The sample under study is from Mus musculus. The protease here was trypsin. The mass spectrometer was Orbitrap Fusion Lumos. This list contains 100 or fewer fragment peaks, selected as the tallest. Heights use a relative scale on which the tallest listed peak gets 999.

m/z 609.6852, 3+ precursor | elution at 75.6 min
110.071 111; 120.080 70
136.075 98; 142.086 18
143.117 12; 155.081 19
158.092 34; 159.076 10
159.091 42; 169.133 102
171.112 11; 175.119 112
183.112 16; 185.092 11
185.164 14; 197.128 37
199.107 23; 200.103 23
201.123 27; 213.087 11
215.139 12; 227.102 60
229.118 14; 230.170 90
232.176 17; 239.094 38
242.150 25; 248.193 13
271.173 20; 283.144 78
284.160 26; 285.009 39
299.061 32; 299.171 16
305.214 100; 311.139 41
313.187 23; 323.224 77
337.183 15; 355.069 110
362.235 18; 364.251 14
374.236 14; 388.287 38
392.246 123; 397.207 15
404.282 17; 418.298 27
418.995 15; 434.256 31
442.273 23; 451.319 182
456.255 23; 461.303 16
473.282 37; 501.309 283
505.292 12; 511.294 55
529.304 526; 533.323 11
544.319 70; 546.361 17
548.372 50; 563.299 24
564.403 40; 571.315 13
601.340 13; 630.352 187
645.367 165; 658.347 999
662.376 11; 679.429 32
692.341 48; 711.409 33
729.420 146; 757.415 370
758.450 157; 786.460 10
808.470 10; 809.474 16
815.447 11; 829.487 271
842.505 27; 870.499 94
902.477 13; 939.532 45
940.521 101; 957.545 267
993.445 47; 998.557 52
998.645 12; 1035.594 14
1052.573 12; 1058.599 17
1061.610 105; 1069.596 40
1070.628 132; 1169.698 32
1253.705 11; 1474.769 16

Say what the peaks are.
  175.119 y1 +R
  473.282 y4 +QGI
  544.319 y5 +A
  645.367 y6 +T
  758.450 y7 +L
  829.487 y8 +A
  957.545 y9 +Q
  1070.628 y10 +I
  1169.698 y11 +V
  392.246 b1 +(tmtpro)-S
  529.304 b2 +H
  658.347 b3 +E
  757.415 b4 +V
  870.499 b5 +I
  998.557 b6 +Q
  1069.596 b7 +A
  158.092 y1-NH3
  271.173 y2-NH3
  456.255 y4-NH3
  939.532 y9-H2O
  940.521 y9-NH3
  511.294 b2-H2O
  1052.573 b7-NH3
  364.251 a1
  501.309 a2
  630.352 a3
  729.420 a4
  842.505 a5
  143.117 int. GI-CO
  171.112 int. GI
  197.128 int. LT-H2O
  200.103 int. QA
  201.123 int. EV-CO
  215.139 int. LT
  229.118 int. EV
  242.150 int. IQ
  299.171 int. QGI
  313.187 int. IQA
  110.071 imm(H)
  305.214 whole tag

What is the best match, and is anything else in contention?
(tmtpro)-SHEVIQALTAQGIR
Confidence: very high, 99%

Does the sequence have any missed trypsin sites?
No.

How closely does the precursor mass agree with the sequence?
The calculated value is m/z 609.6851, and the resulting error is +0.2 ppm.